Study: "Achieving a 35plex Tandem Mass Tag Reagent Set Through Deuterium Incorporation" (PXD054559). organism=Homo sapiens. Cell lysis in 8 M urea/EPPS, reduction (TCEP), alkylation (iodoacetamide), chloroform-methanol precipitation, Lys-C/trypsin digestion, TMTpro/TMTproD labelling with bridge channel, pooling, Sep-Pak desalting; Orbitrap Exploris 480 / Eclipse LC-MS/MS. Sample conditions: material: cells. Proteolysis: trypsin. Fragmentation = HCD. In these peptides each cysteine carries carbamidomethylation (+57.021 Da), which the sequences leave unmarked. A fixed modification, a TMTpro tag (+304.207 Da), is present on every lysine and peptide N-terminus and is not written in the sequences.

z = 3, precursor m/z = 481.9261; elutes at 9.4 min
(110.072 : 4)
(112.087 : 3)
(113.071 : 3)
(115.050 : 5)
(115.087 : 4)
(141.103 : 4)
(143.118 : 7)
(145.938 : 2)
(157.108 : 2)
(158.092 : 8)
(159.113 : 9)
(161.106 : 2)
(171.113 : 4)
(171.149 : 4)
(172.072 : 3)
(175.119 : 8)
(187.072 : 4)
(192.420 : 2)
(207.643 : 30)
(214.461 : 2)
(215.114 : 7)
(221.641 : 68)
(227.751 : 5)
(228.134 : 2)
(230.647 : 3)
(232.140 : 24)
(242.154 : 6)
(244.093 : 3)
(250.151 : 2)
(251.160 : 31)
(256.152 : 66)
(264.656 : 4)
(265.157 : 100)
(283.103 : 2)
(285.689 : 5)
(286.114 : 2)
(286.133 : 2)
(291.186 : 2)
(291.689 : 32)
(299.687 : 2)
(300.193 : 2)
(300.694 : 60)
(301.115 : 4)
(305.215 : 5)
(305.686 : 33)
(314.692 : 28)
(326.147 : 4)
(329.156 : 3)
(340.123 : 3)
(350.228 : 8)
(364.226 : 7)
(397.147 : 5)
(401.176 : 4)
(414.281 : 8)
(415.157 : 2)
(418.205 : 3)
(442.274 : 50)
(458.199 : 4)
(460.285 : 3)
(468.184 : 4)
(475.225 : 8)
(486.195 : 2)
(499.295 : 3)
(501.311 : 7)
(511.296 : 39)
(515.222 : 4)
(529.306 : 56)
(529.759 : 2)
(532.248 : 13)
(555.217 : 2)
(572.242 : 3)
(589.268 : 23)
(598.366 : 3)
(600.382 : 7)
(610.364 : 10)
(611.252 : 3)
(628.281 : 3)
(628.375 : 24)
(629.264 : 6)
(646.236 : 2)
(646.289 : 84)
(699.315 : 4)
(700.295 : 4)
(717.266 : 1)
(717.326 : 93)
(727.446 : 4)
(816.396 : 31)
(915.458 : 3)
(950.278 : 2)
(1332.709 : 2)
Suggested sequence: HSVVAGGGGGEGR
Assignment confidence: 0.99
Alternatives: none found
Modified residues: only the fixed ones
Calculated monoisotopic mass: 1442.7551 Da
Mass error: +1.0 ppm
Explained intensity: 76%
Bonds covered: 11 of 12
Protein match: La-related protein 1 (LARP1, Q6PKG0)
Protein's organism: Homo sapiens
Precursor neutral mass: 1442.756 Da
Residues the ladder does not order: G10-E11
Peak labels: Imm-H = 110.072 | Imm-R-NH3 = 112.087 | int. GG = 115.050 | int. VA-CO = 143.118 | y1-H2O+ = 157.108 | y1-NH3+ = 158.092 | int. VA = 171.113 | int. GGG = 172.072 | y1+ = 175.119 | int. GE = 187.072 | y2-NH3+ = 215.114 | b1++ = 221.641 | int. VAG = 228.134 | y2+ = 232.140 | int. GGE = 244.093 | b2-H2O++ = 256.152 | b2++ = 265.157 | y7-H2O++ = 286.133 | int. GGGE = 301.115 | tag ion = 305.215 | b3-H2O++ = 305.686 | b3++ = 314.692 | b4++ = 364.226 | y4-NH3+ = 401.176 | a1+ = 414.281 | y4+ = 418.205 | b1+ = 442.274 | y5-NH3+ = 458.199 | y5+ = 475.225 | a2+ = 501.311 | b2-H2O+ = 511.296 | y6-NH3+ = 515.222 | b2+ = 529.306 | y6+ = 532.248 | y7-NH3+ = 572.242 | y7+ = 589.268 | a3+ = 600.382 | b3-H2O+ = 610.364 | y8-H2O+ = 628.281 | b3+ = 628.375 | y8-NH3+ = 629.264 | y8+ = 646.289 | y9-H2O+ = 699.315 | y9-NH3+ = 700.295 | y9+ = 717.326 | b4+ = 727.446 | y10+ = 816.396 | y11+ = 915.458